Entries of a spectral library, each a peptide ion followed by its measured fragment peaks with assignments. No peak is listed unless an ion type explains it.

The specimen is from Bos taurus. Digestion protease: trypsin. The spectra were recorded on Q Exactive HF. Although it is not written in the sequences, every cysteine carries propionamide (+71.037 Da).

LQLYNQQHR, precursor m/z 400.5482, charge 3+
84.045   9 imm. Q-NH3
86.097   100 imm. L/I
101.071   8 imm. Q
110.071   5 imm. H
112.087   3 imm. R-NH3
136.076   31 imm. Y
158.092   3 y(1)-NH3
175.119   40 y(1)
214.154   5 a(2)
224.138   2 b(2)-H2O
225.123   9 b(2)-NH3
242.150   12 b(2)
249.159   14 LY-CO internal
276.139   3 y(4)-NH3²⁺
277.154   3 LY internal
278.114   3 YN internal
312.178   12 y(2)
333.159   2 y(5)-NH3²⁺
341.672   10 y(5)²⁺
414.692   6 y(6)-NH3²⁺
423.203   16 y(6)²⁺
440.236   9 y(3)
471.235   3 y(7)-NH3²⁺
479.746   10 y(7)²⁺
535.263   15 y(8)-NH3²⁺
568.297   8 y(4)
665.309   5 y(5)-NH3
682.338   20 y(5)
845.396   10 y(6)
Confidence in the match: 99%